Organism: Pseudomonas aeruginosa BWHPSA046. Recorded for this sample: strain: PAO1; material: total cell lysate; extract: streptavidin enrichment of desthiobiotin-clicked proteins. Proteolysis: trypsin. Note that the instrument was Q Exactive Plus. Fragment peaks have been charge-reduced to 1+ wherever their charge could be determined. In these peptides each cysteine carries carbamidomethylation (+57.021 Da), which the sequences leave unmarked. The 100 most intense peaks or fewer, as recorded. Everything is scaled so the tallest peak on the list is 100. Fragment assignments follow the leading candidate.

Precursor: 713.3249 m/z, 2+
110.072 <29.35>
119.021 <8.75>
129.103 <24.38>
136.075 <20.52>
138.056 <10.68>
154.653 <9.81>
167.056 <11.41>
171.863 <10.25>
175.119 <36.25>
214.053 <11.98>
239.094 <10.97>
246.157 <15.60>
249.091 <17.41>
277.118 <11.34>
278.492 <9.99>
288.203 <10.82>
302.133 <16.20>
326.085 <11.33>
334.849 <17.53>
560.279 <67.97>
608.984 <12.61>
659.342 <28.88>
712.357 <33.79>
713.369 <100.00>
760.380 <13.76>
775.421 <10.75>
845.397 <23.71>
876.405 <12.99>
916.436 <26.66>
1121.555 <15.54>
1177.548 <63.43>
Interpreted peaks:
y1 175.119
b2 249.091
y2 288.203
y7 845.397
y8 916.436
y10 1177.548
Assignment: TM(ox)NFANEANEIR [90%]
Molecular formula: C58H92N18O22S
Theoretical neutral mass: 1424.6354 Da
Error: -0.1 ppm
Bond coverage: 5 of 11
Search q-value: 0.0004
Measured neutral mass: 1424.635 Da
Order not fixed by the main ion series: T1-M2, N3-F4, N6-E10